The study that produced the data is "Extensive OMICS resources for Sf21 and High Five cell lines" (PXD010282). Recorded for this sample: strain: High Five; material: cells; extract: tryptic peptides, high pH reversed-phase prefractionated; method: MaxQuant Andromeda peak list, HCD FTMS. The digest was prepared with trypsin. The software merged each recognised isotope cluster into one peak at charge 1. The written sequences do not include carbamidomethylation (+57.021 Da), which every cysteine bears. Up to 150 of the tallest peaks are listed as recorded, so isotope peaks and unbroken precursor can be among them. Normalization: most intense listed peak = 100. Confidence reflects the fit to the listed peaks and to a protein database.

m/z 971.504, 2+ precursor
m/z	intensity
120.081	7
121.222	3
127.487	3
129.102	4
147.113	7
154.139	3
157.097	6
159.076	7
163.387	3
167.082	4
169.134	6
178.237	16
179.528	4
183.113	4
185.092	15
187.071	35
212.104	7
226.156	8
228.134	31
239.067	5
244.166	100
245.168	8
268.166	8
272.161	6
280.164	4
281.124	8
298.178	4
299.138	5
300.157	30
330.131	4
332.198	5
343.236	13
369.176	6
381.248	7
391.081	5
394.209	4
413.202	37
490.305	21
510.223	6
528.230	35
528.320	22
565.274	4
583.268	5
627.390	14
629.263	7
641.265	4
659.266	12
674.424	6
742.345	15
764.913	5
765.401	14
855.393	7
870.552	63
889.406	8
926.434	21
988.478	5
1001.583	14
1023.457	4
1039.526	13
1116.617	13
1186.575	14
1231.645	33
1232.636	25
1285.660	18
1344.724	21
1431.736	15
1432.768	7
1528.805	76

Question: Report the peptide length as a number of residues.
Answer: It contains 18 residues.

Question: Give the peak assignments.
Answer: y1 (147.113); y2 (244.166); y3 (343.236); y4 (490.305); y6 (674.424); y8 (870.552); y9 (1001.583); y10 (1116.617); y11 (1231.645); y12 (1344.724); y13 (1431.736); y14 (1528.805); y14^2+ (764.913); b2 (187.071); b3 (300.157); y1-H2O (129.102); y2-H2O (226.156); a2 (159.076); a3 (272.161); internal-PS-CO (157.097); internal-PS-H2O (167.082); internal-PS (185.092); internal-NP (212.104); internal-IN (228.134); internal-PVA (268.166); internal-PSI-H2O (280.164); internal-NPS-H2O (281.124); internal-PSI (298.178); internal-NPS (299.138); internal-AIF (332.198); internal-PVAI (381.248); internal-PSID (413.202); internal-PSIDD (528.230); internal-PVAIF (528.320); internal-PVAIFV (627.390); imm F (120.081); y2 M+1 (245.168)

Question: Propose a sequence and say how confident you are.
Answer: GEINPSIDDMPVAIFVPK
Confidence in the match: 0.99
Other candidates: none

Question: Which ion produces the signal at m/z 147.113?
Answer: The m/z 147.113 peak is y1, meaning the last residue (K), charge 1+.

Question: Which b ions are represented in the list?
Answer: b2 and b3.

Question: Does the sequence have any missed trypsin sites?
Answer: No site was missed.

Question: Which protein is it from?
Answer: Tubulin-specific chaperone cofactor E-like protein (LOC113495807, A0A7E5VQF0, Trichoplusia ni), residues 16 to 33 (not unique: other genes encoding it, 1).